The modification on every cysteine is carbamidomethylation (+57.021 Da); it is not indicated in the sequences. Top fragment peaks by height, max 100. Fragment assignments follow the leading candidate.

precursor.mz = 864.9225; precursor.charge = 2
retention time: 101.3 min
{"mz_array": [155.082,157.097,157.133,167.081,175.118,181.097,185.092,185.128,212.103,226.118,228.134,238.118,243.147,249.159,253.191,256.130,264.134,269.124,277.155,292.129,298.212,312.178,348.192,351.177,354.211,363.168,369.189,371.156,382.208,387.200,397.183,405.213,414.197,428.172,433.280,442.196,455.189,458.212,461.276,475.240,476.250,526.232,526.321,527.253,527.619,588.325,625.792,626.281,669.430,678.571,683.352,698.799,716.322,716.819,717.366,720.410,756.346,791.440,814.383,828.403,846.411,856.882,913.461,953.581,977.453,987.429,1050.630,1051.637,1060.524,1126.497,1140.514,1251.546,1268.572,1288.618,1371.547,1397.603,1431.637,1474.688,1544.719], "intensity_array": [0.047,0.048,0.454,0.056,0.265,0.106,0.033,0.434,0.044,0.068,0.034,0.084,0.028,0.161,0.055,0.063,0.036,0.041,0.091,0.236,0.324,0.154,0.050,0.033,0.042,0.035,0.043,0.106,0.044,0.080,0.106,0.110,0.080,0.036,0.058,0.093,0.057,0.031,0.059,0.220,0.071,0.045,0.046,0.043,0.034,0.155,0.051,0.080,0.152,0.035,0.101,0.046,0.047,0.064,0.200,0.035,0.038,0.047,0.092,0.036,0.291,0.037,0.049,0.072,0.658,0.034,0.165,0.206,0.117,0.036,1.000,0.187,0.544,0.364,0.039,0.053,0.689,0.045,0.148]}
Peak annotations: 1140.514 y8; 1431.637 y10; 977.453 y7; 1268.572 y9; 157.133 a2; 185.128 b2; 298.212 b3; 846.411 y6; 175.118 y1; 292.129 int YQ; 475.240 y3; 717.366 y5; 1251.546 y9-NH3; 249.159 int IY-CO; 588.325 y4; 312.178 y2; 1544.719 y11; 405.213 int IYQ; 277.155 int IY; 626.281 y9-NH3++; 716.819 y10++ 13C; 461.276 b4; 433.280 a4; 455.189 int YQY; 716.322 y10++; 264.134 int YQ-CO; 828.403 y6-H2O; 458.212 y3-NH3
Candidates, best first: {"AIIYQYMEEIYHR": "99%"}
Modifications: none
Precursor mass error: -2.1 ppm
Intensity explained: 66%
Backbone bonds with an ion: 11 of 12
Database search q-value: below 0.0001
Species: Homo sapiens
Precursor neutral mass: 1727.830 Da
Order not fixed by the main ion series: A1-I2

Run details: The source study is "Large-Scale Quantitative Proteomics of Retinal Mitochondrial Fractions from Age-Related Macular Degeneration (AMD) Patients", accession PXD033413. Material from Homo sapiens was analysed. Recorded for this sample: material: retinal pigment epithelium, organelle-enriched fraction; clinical group: no AMD (Minnesota Grading System stage 1). Digestion protease: trypsin. Mass spectrometer used: Orbitrap Fusion Lumos.